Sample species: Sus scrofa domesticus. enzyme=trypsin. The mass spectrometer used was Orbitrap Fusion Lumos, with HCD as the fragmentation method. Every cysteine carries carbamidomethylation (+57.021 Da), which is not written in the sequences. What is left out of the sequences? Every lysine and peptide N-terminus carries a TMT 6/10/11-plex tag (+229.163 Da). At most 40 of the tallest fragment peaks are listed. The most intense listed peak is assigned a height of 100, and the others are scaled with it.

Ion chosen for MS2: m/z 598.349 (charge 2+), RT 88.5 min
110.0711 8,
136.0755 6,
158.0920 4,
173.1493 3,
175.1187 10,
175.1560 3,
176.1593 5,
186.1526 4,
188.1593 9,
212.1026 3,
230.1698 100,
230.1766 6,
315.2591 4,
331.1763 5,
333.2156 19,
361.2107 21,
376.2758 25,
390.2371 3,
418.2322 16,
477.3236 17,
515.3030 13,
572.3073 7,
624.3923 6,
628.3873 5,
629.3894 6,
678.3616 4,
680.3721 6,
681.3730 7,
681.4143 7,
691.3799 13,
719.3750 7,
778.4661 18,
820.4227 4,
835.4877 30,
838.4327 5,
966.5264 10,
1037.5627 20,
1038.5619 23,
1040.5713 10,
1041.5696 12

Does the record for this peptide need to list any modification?
No modifications to list.

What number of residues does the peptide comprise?
Peptide length = 7 residues.

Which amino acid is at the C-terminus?
The residue is lysine (K).

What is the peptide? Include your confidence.
MGPGFTK (prob. 99%)

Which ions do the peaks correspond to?
y1 376.28, y2 477.32, y3 624.39, y4 681.41, y5 778.47, y6 835.49, b1 361.21, b2 418.23, b4 572.31, b5 719.38, b6 820.42, a1 333.22, a2 390.24, a5 691.38, GPG internal 212.10, intact tag 230.17

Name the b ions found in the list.
b1, b2, b4, b5 and b6.

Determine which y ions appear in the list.
y1, y2, y3, y4, y5 and y6.

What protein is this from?
Prostaglandin G/H synthase 1 (A0A4X1ULP3), residues 226 to 232; it is shared, with other genes numbering 3.